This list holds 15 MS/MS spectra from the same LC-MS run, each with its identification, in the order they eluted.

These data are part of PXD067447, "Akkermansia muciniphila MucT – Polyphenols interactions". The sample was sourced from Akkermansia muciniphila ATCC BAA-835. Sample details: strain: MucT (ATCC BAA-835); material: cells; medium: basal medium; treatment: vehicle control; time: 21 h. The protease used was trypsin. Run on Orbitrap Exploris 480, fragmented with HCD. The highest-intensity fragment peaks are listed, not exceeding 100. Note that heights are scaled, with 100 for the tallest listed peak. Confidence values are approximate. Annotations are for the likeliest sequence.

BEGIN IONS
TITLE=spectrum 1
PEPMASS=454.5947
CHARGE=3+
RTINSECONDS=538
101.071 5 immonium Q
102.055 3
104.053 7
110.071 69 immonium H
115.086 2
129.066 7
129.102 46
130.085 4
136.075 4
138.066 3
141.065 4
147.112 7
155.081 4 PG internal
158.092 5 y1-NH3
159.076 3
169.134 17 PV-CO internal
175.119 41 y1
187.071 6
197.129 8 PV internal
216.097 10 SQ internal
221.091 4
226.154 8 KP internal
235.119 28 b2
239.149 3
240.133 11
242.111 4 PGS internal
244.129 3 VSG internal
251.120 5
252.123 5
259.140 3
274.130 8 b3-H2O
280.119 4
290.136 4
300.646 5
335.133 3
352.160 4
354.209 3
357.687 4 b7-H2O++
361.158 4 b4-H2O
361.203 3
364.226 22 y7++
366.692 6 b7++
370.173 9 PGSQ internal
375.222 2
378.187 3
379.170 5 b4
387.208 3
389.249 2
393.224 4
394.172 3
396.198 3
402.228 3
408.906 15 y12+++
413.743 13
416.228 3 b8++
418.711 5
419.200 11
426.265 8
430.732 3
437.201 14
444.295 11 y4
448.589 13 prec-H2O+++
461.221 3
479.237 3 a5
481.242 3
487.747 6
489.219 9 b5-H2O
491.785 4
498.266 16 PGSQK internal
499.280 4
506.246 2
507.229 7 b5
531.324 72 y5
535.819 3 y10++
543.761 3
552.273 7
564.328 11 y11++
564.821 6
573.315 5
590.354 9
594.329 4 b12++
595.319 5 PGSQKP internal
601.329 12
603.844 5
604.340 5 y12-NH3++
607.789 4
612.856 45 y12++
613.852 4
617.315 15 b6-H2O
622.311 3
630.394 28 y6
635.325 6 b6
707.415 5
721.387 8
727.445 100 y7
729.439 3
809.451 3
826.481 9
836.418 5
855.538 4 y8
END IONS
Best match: HPGSQKPVSGVIR, 0.99

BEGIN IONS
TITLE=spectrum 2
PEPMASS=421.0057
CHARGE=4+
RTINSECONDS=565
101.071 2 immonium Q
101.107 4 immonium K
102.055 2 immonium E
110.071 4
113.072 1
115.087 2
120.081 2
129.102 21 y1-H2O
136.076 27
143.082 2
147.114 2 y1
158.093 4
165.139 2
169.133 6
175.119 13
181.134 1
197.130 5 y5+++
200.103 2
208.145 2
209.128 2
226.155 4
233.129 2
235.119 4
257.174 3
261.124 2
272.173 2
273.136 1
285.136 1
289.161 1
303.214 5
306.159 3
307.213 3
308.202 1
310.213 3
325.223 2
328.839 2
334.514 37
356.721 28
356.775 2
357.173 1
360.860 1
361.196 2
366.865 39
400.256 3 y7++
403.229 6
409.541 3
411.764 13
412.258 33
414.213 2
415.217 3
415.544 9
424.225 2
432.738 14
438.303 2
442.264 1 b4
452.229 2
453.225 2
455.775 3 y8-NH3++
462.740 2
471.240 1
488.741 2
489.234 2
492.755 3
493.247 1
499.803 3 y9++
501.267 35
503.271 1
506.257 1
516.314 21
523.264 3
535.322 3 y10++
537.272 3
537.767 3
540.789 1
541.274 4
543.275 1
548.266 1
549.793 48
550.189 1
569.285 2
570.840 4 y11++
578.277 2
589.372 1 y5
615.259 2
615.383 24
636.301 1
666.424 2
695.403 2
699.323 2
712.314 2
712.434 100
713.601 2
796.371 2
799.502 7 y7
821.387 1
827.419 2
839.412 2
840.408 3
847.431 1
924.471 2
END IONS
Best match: LKEAVAAAQPLKGKEK, 0.90
Further peaks fit a co-eluting peptide: KPVLVER, 2+, precursor 420.77. Ions: y1 175.119, b2 226.155, b3 325.223, y3 403.229, y4 516.314, y5 615.383, y6 712.434

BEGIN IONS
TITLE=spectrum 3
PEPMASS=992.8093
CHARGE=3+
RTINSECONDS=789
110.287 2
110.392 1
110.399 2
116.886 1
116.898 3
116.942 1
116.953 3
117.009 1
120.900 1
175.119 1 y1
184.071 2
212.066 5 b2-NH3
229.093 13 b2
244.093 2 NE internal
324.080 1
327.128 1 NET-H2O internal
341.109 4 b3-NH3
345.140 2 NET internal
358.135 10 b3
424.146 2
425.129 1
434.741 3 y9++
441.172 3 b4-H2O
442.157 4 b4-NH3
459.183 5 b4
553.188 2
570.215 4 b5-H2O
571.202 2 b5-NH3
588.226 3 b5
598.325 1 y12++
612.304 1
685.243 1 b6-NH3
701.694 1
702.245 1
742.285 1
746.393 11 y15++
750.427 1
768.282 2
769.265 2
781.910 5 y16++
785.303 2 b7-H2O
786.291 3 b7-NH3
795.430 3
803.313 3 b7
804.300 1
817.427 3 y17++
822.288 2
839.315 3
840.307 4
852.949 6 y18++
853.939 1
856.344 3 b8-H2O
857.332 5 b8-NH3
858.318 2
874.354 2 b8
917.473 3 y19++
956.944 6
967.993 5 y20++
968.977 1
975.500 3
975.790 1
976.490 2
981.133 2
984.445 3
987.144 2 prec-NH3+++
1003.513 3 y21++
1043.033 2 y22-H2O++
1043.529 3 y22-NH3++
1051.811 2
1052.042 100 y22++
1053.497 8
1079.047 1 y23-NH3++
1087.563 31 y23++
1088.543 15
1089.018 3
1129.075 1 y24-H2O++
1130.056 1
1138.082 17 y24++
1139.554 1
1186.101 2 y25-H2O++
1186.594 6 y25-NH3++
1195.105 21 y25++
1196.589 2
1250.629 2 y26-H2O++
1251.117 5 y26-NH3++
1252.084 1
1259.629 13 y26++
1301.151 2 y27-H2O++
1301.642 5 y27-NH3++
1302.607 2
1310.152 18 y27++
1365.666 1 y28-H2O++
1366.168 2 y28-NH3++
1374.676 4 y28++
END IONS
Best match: NNETENTAPATEAAAPAQAQQPATGGRGPR, 0.99

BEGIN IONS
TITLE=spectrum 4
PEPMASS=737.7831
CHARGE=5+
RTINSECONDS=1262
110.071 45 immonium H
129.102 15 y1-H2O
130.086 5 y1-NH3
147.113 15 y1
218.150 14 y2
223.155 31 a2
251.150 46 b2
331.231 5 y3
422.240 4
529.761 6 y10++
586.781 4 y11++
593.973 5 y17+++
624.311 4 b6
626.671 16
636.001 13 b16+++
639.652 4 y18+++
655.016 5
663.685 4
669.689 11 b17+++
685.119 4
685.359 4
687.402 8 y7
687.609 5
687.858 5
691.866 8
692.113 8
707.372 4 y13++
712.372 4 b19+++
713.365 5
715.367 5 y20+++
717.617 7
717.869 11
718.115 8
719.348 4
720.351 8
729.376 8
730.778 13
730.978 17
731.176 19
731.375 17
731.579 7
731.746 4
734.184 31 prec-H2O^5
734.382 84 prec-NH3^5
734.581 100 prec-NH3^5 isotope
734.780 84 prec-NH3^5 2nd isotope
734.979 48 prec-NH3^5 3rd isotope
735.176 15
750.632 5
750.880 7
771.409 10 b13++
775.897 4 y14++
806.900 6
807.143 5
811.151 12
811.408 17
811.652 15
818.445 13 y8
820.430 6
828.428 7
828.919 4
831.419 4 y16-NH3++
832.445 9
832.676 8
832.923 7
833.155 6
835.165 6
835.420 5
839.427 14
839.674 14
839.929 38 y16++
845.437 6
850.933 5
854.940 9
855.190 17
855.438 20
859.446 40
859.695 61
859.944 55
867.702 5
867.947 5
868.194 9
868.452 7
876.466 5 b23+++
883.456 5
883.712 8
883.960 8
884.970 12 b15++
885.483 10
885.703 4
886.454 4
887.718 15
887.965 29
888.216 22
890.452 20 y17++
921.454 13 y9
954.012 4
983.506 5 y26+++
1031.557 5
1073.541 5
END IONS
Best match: HLGTSQIYLKREDLNHTGAHKLNHCMGEGLLAK, 0.98

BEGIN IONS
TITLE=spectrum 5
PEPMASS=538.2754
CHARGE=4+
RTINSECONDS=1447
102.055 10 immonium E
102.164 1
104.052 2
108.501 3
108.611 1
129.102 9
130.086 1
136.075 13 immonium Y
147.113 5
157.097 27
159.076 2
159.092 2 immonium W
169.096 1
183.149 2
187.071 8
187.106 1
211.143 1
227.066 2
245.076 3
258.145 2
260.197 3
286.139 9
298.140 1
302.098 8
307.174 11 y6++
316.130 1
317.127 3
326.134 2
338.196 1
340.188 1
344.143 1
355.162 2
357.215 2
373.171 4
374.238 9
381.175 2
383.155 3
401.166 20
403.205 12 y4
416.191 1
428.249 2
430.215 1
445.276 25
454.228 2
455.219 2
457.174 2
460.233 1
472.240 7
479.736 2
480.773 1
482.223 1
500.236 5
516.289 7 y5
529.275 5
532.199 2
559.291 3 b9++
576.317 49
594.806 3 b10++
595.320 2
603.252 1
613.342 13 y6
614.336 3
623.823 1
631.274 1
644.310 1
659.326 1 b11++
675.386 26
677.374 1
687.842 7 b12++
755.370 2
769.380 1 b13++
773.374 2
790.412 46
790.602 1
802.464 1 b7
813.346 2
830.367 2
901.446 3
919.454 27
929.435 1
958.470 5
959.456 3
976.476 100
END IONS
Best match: YRKPASVWEAEGYPIGNGR, 0.90
Further peaks fit a co-eluting peptide: VGEDVMANLK, 2+, precursor 538.28. Ions: y1 147.113, b2 157.097, y2 260.197, b3 286.139, y3 374.238, b4 401.166, y4 445.276, b5 500.236, y5 576.317, b6 631.274, y6 675.386, y7 790.412, y8 919.454, b9 929.435, y9 976.476

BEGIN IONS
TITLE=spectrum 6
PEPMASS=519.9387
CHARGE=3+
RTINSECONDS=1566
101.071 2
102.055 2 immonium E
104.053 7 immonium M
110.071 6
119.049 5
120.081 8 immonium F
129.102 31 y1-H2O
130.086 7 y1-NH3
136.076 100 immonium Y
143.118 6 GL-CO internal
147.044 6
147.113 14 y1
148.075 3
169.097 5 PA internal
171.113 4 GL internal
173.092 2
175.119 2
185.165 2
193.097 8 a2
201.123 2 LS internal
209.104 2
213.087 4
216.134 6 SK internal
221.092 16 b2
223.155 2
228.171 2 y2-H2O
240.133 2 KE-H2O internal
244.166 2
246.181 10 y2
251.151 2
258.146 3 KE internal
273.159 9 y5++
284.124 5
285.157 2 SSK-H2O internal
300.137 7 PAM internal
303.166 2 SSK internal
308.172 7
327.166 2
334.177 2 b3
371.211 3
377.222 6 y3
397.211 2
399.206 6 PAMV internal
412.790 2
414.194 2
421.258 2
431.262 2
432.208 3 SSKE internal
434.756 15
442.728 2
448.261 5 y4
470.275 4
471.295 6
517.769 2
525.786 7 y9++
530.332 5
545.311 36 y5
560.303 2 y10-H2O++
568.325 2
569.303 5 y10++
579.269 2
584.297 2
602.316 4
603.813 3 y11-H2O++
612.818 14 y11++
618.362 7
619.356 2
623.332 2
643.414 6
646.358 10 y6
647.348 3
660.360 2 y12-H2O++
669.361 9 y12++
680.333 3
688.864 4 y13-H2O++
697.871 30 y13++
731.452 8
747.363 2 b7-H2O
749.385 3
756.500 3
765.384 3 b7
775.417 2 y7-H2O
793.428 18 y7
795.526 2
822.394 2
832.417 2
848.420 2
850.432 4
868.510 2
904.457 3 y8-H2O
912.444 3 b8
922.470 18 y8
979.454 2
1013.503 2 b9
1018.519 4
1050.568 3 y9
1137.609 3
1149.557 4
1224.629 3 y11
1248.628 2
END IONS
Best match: YGLSSKEFTPAMVK, 0.99

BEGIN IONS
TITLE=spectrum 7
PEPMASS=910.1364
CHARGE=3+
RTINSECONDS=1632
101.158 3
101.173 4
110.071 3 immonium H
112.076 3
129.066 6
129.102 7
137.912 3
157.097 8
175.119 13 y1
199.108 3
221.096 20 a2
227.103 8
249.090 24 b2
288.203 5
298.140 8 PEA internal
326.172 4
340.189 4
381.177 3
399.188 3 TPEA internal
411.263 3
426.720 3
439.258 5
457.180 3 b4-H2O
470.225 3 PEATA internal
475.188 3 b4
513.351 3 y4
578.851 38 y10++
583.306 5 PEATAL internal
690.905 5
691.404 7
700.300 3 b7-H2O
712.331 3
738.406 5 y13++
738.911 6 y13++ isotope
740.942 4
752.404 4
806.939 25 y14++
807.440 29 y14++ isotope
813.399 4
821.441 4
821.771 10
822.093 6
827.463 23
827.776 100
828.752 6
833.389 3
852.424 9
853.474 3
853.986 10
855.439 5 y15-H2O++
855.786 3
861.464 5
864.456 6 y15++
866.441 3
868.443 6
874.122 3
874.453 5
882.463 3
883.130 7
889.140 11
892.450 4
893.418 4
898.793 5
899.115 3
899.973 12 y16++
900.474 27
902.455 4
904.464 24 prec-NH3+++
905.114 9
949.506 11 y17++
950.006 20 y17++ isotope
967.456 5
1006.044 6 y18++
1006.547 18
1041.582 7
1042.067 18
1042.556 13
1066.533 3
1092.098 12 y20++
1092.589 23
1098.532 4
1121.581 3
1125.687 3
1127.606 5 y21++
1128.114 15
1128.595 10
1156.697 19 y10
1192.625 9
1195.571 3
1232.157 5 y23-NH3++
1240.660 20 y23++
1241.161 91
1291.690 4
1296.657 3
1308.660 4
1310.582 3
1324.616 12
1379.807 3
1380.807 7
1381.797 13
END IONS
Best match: M[Oxidation]TPEATALVADHGFDPVYGARPLKR, 0.99

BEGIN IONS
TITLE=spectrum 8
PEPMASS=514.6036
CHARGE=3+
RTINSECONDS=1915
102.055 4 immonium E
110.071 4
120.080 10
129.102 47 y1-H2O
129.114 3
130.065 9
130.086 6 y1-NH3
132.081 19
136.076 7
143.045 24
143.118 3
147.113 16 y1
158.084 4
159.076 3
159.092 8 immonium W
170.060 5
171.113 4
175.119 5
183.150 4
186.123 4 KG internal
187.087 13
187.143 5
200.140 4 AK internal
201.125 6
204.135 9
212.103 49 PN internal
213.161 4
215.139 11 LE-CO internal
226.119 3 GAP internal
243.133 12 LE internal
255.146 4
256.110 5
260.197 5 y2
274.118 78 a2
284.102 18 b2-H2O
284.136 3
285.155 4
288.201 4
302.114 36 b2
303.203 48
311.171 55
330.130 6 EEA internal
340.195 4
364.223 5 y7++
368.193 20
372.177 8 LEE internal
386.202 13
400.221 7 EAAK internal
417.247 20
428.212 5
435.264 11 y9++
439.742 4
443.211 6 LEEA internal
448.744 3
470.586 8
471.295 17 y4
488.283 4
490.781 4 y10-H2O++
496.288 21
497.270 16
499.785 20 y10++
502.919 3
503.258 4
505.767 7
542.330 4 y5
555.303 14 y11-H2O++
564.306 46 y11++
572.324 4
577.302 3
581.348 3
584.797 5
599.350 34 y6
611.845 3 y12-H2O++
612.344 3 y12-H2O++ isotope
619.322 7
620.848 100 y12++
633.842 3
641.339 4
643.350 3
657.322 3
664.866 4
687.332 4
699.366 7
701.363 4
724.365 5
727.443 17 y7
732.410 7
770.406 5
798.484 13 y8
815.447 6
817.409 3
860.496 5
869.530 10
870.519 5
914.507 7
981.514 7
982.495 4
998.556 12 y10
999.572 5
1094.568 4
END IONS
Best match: DWLEEAAKGAPNLK, 0.99

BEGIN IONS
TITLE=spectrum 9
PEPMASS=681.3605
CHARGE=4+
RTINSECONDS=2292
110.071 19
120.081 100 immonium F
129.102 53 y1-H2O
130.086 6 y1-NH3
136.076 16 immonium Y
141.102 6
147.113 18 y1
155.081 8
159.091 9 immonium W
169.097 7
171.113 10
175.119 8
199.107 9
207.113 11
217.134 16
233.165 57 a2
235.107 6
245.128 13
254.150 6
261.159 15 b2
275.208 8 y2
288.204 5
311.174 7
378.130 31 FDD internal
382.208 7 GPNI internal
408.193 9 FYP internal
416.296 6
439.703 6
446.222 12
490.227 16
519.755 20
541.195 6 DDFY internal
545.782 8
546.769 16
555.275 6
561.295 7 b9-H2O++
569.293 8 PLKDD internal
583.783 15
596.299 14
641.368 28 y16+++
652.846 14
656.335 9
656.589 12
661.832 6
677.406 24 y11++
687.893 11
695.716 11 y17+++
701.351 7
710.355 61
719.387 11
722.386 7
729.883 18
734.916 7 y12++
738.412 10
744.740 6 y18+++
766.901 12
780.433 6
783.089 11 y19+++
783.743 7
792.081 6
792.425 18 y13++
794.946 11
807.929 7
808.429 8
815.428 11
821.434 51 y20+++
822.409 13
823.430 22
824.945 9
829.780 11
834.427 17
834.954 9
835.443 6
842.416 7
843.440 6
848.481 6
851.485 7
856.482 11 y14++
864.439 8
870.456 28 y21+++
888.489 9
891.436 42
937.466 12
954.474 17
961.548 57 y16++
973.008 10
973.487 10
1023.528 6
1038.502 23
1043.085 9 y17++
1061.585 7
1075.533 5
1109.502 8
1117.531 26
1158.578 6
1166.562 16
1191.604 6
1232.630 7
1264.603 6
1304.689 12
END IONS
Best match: LFDDFYPLKDDGPNIRIEIWKK, 0.99

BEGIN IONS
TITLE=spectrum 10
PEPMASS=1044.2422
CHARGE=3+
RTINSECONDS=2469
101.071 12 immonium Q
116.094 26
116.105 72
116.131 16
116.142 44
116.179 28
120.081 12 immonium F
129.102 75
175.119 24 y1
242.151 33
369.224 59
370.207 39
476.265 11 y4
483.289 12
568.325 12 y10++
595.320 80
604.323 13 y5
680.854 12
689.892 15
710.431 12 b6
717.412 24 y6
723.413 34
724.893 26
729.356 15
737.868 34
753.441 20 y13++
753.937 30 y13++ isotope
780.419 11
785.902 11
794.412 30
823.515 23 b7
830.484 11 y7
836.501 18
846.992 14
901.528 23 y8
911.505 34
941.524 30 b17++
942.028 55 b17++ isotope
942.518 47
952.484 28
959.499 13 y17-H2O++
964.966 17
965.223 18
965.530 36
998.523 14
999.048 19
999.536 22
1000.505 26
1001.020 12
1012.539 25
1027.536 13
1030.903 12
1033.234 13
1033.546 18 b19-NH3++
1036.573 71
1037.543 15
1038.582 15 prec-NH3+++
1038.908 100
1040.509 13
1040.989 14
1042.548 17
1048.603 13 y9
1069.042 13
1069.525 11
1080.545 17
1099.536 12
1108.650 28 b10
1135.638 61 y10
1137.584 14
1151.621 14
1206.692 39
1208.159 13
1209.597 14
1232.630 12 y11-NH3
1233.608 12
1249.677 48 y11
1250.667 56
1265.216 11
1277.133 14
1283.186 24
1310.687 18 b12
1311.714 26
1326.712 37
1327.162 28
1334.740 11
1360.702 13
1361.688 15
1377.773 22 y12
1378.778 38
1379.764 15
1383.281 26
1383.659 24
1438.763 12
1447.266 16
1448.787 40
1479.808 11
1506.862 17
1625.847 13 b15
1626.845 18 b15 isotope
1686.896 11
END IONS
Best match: RIQQALLGLDSDESVKKNSFAILQGLMR, 0.99

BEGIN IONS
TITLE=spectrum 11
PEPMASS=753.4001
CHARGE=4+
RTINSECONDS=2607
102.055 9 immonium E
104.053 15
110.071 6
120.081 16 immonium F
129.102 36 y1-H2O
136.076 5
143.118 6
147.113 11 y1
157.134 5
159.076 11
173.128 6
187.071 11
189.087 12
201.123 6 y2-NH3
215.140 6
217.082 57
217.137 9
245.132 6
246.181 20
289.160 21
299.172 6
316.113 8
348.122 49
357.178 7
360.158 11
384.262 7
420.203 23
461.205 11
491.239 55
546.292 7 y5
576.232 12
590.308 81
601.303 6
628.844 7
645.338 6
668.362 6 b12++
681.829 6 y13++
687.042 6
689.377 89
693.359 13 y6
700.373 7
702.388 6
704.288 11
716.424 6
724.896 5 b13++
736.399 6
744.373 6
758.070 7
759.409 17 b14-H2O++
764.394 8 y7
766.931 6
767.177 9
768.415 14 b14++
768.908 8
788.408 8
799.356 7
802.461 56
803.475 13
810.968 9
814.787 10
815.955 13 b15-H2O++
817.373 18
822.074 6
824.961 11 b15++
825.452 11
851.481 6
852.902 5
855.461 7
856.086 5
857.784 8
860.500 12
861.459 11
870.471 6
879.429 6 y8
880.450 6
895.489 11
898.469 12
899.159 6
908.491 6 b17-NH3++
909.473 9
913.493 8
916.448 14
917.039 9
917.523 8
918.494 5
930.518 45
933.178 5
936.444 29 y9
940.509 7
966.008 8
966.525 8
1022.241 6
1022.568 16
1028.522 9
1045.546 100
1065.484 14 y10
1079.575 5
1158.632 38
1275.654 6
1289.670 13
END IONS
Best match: AAGKFQKNLETFLSLPSLEGDAFEQAAK, 0.90

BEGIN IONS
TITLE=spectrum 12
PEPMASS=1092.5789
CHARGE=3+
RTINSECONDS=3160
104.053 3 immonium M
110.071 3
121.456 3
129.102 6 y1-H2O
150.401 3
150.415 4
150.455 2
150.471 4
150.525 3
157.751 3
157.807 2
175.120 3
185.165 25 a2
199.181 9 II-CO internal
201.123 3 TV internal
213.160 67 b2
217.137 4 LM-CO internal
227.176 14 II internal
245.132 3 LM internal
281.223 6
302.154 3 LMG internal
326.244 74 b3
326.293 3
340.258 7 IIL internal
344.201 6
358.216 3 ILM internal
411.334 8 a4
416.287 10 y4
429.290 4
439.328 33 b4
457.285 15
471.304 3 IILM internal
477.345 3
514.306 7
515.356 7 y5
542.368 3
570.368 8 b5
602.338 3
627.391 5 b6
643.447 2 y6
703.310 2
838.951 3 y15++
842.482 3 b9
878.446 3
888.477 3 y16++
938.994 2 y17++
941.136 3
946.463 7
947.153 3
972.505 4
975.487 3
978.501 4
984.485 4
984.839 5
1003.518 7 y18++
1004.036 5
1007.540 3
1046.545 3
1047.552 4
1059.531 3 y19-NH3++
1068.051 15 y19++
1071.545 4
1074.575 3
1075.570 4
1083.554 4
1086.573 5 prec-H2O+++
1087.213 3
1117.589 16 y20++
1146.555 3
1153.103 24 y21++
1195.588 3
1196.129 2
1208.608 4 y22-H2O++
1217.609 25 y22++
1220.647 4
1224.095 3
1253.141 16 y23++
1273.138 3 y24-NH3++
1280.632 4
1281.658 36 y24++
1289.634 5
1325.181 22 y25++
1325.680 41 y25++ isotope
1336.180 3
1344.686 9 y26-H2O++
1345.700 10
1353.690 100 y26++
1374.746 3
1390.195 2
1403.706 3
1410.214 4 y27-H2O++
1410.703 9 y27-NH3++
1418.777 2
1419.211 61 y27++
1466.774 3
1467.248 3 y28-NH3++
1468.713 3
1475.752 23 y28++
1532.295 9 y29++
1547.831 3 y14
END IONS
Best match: VIILMGSGAEAVEETVEAMMTRENAKVGVLK, 0.99

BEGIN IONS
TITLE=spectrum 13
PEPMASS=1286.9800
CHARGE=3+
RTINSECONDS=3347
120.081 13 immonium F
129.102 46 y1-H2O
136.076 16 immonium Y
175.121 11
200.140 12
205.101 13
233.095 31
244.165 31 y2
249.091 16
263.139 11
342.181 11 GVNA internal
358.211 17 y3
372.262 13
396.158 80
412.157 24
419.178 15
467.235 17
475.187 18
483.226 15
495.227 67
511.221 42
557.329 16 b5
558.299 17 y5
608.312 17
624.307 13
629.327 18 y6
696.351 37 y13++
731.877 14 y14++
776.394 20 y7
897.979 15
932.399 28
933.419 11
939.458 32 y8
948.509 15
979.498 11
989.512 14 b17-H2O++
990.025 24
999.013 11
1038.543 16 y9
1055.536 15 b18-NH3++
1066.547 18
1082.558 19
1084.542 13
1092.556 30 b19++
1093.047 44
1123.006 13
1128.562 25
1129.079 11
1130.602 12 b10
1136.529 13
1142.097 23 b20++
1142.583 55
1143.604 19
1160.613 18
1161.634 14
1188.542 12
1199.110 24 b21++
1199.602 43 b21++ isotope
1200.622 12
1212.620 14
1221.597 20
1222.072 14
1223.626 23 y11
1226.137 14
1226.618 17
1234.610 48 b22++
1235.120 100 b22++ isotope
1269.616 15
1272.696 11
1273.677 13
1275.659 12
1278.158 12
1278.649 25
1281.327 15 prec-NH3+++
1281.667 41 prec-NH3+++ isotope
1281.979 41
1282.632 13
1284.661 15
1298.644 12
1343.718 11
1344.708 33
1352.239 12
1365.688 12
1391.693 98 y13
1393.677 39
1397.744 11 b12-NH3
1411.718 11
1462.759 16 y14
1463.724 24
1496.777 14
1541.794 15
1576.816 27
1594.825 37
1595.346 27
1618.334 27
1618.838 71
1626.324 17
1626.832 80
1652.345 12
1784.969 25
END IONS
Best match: KVLTDMESLIRQFMTTTMGVNAPAGQVYFAAENPK, 0.90

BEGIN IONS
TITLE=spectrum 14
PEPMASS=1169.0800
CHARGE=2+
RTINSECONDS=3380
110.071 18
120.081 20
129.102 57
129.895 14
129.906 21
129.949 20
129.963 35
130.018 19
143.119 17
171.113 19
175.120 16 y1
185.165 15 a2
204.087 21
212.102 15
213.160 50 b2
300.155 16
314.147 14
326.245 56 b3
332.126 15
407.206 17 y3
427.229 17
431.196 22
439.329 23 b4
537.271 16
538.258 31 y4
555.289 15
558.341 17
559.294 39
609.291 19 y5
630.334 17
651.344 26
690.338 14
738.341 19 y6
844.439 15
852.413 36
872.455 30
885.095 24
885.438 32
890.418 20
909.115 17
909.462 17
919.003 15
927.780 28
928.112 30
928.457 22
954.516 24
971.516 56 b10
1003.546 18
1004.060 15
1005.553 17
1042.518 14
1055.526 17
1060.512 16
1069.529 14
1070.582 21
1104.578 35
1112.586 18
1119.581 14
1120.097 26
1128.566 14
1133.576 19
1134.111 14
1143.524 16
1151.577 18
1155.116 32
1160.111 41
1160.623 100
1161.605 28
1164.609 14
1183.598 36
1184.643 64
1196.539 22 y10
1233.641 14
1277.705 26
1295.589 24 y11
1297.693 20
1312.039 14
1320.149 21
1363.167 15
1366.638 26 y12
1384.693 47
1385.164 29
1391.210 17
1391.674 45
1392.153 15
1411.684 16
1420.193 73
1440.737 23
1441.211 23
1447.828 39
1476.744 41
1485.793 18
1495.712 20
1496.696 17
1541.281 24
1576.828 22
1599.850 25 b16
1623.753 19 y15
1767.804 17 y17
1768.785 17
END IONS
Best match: VIILMGSGAEAVEETVEAMMTR, 0.99

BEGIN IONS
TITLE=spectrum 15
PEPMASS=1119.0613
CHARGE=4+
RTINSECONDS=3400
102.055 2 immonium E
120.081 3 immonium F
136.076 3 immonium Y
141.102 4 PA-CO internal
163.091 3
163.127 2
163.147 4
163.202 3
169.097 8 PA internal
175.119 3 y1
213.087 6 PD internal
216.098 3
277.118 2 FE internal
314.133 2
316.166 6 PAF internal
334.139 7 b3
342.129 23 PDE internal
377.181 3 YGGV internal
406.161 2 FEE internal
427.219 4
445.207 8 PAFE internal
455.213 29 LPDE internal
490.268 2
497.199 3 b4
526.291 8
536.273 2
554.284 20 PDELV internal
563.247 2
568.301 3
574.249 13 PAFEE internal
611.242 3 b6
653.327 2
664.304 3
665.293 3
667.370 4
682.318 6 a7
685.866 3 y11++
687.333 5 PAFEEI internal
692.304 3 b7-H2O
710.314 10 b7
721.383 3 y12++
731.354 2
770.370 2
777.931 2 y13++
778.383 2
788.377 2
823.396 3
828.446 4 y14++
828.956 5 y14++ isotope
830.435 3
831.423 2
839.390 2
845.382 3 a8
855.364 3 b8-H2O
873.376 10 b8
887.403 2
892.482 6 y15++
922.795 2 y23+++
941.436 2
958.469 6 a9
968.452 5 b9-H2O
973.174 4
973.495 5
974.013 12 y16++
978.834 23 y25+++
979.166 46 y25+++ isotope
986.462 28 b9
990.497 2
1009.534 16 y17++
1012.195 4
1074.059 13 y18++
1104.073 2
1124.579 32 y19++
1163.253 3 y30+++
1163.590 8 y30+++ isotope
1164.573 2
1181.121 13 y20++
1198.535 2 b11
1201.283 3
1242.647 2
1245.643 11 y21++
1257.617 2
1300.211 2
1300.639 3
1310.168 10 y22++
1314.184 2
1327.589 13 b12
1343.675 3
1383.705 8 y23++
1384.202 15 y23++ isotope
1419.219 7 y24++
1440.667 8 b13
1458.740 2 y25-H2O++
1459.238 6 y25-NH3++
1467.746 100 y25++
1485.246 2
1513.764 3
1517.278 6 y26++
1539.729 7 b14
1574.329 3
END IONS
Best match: FGEYGGVYLPDELVPAFEEITEAYQTIAHSAQFINELRR, 0.99